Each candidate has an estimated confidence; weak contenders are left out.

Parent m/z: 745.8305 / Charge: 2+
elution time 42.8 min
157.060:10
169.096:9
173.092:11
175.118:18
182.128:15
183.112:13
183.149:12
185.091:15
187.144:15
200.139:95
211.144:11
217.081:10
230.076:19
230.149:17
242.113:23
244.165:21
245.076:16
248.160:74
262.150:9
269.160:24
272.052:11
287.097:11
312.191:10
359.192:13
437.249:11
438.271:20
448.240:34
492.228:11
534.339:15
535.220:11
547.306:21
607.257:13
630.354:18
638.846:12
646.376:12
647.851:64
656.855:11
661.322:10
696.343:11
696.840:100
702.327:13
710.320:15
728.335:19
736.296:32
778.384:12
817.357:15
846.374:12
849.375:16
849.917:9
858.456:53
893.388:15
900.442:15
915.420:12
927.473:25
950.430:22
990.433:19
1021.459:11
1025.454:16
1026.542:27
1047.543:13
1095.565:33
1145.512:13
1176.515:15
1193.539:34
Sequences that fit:
1. AKS(ph)VS(ph)PDVVAETK - 0.99
PTMs: phosphorylation on S3 and phosphorylation on S5; Calculated monoisotopic mass: 1489.6467 Da; Bond coverage: 7 of 12; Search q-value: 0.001
Labelled peaks:
157.060:10 unassigned
169.096:9 unassigned
173.092:11 unassigned
175.118:18 unassigned
182.128:15 b2-H2O
183.112:13 b2-NH3
183.149:12 unassigned
185.091:15 unassigned
187.144:15 unassigned
200.139:95 b2
211.144:11 unassigned
217.081:10 unassigned
230.076:19 unassigned
230.149:17 y2-H2O
242.113:23 unassigned
244.165:21 unassigned
245.076:16 unassigned
248.160:74 y2
262.150:9 unassigned
269.160:24 b3-H3PO4
272.052:11 unassigned
287.097:11 unassigned
312.191:10 unassigned
359.192:13 y3-H2O
437.249:11 unassigned
438.271:20 unassigned
448.240:34 y4
492.228:11 unassigned
534.339:15 unassigned
535.220:11 unassigned
547.306:21 y5
607.257:13 unassigned
630.354:18 unassigned
638.846:12 unassigned
646.376:12 y6
647.851:64 unassigned
656.855:11 unassigned
661.322:10 y12-H3PO4++
696.343:11 unassigned
696.840:100 prec-H3PO4++
702.327:13 unassigned
710.320:15 unassigned
728.335:19 unassigned
736.296:32 unassigned
778.384:12 unassigned
817.357:15 unassigned
846.374:12 b8-H3PO4
849.375:16 unassigned
849.917:9 unassigned
858.456:53 y8
893.388:15 unassigned
900.442:15 unassigned
915.420:12 unassigned
927.473:25 y9-H3PO4
950.430:22 unassigned
990.433:19 unassigned
1021.459:11 unassigned
1025.454:16 y9
1026.542:27 y10-H3PO4
1047.543:13 unassigned
1095.565:33 unassigned
1145.512:13 b11-H3PO4
1176.515:15 unassigned
1193.539:34 y11-H3PO4

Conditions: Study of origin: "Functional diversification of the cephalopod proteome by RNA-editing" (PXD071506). Species listed for the study: Homo sapiens and Doryteuthis pealeii. Digestion was done with trypsin. Data were collected with HCD fragmentation on Orbitrap Exploris 480.